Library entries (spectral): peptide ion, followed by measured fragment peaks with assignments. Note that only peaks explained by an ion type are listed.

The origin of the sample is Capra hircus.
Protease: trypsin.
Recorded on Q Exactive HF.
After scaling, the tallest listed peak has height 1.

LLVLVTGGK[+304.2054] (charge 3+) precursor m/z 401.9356
131.081:0.096 "TG-CO internal"
141.066:0.035 "TG-H2O internal"
159.077:0.117 "TG internal"
173.129:0.044 "VT-CO internal"
185.165:0.506 "LV-CO internal"
199.181:0.584 "a2"
201.124:0.052 "VT internal"
213.160:0.558 "LV internal"
216.097:0.024 "TGG internal"
226.160:0.168 "y1++"
227.175:1.000 "b2"
254.671:0.106 "y2++"
305.207:0.084 "cleaved tag"
312.228:0.060 "VLV internal"
324.700:0.018 "y4-H2O++"
326.244:0.668 "b3"
374.234:0.037 "y5-H2O++"
425.312:0.023 "LVLV internal"
439.328:0.092 "b4"
451.313:0.263 "y1"
508.335:0.229 "y2"
565.356:0.342 "y3"
666.406:0.118 "y4"
747.460:0.018 "y5-H2O"
765.470:0.023 "y5"
Estimated confidence: 99%

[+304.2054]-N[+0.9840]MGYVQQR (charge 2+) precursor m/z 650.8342
101.071:0.087 "imm(Q)"
112.087:0.067 "imm(R-NH3)"
136.076:0.252 "imm(Y)"
158.092:0.080 "y1-NH3"
175.119:0.364 "y1"
228.136:0.062 "VQ internal"
286.151:0.136 "y2-NH3"
303.179:0.051 "y2"
414.213:0.085 "y3-NH3"
420.235:0.549 "b1"
431.240:0.065 "y3"
530.314:0.042 "y4"
551.276:0.043 "b2"
608.299:0.136 "b3"
750.389:0.161 "y6"
771.361:0.122 "b4"
864.411:0.062 "y7-NH3"
870.433:0.069 "b5"
881.430:1.000 "y7"
Estimated confidence: 99%

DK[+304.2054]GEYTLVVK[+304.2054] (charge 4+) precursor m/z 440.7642
102.055:0.196 "imm(E)"
136.076:1.000 "imm(Y)"
159.077:0.043 "GE-CO internal"
187.072:0.153 "GE internal"
237.123:0.066 "YT-CO internal"
247.108:0.175 "YT-H2O internal"
265.118:0.095 "YT internal"
275.696:0.058 "y2++"
303.181:0.035 "b3++"
305.210:0.231 "cleaved tag"
350.134:0.053 "GEY internal"
451.315:0.997 "y1"
490.328:0.035 "K[+304.2054]G internal"
490.750:0.080 "b6-H2O++"
499.760:0.048 "b6++"
531.303:0.057 "b2-NH3"
548.332:0.158 "b2"
550.384:0.409 "y2"
605.357:0.124 "b3"
619.368:0.139 "K[+304.2054]GE internal"
649.463:0.062 "y3"
734.393:0.272 "b4"
897.463:0.070 "b5"
980.496:0.122 "b6-H2O"
998.503:0.054 "b6"
Estimated confidence: 99%